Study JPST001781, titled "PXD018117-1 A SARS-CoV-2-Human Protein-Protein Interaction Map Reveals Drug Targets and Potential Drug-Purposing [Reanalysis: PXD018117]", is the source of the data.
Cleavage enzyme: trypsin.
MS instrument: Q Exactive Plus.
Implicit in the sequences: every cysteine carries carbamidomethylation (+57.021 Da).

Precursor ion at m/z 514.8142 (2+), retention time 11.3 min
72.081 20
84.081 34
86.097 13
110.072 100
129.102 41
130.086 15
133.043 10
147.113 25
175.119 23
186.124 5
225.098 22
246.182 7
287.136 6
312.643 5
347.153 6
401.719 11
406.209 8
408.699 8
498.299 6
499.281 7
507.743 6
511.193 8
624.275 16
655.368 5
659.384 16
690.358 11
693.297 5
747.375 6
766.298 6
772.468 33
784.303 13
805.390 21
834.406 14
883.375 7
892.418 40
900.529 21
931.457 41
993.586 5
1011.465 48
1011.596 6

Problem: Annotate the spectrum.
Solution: 84.08 [Imm-K-17], 86.10 [Imm-L/I], 175.12 [y1], 186.12 [b2], 659.38 [y5], 772.47 [y6], 900.53 [y8]

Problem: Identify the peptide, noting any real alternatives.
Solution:
* KGAIIDKQR	almost certain

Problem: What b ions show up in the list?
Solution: b2.

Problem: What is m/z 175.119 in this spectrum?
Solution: The signal at m/z 175.119 is annotated y1: the last residue (R), charge 1+.

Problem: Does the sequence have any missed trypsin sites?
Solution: The enzyme failed to cut after K1 and K7, giving a count of 2.

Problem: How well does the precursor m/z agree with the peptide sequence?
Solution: The theoretical m/z is 514.8142, which gives an error of 0.0 ppm.